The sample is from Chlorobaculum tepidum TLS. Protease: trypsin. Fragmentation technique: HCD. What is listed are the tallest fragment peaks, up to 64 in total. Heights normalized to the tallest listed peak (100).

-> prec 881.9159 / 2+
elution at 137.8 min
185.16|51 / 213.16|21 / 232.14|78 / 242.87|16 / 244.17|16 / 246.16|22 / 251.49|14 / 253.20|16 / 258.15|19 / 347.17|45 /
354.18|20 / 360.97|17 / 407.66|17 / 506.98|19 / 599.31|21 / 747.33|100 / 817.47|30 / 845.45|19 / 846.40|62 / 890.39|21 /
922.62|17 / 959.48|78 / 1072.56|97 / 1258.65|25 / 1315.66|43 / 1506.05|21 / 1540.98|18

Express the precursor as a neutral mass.
Computed: 1761.817 Da. Method: (m/z − 1.00728) × 2.

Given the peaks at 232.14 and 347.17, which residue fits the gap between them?
The gap comes to 115.03. The residue that fits is aspartate (D), residue mass 115.03.

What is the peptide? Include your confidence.
SGSDTGWLLVGVEDDGR (confidence 0.99)

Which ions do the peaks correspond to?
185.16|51 [int. LV-CO] / 213.16|21 [int. LV] / 232.14|78 [y2] / 242.87|16 [unassigned] / 244.17|16 [unassigned] / 246.16|22 [unassigned] / 251.49|14 [unassigned] / 253.20|16 [unassigned] / 258.15|19 [unassigned] / 347.17|45 [y3] /
354.18|20 [unassigned] / 360.97|17 [unassigned] / 407.66|17 [unassigned] / 506.98|19 [unassigned] / 599.31|21 [unassigned] / 747.33|100 [y7] / 817.47|30 [unassigned] / 845.45|19 [unassigned] / 846.40|62 [y8] / 890.39|21 [unassigned] /
922.62|17 [unassigned] / 959.48|78 [y9] / 1072.56|97 [y10] / 1258.65|25 [y11] / 1315.66|43 [y12] / 1506.05|21 [unassigned] / 1540.98|18 [unassigned]

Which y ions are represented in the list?
y2, y3, y7, y8, y9, y10, y11 and y12.

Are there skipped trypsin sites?
Missed sites: 0.

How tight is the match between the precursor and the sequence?
The deviation from the calculated m/z of 881.9158 is +0.2 ppm.

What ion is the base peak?
The identity of the m/z 747.33 peak is y7: the last 7 residues (GVEDDGR), charge 1+.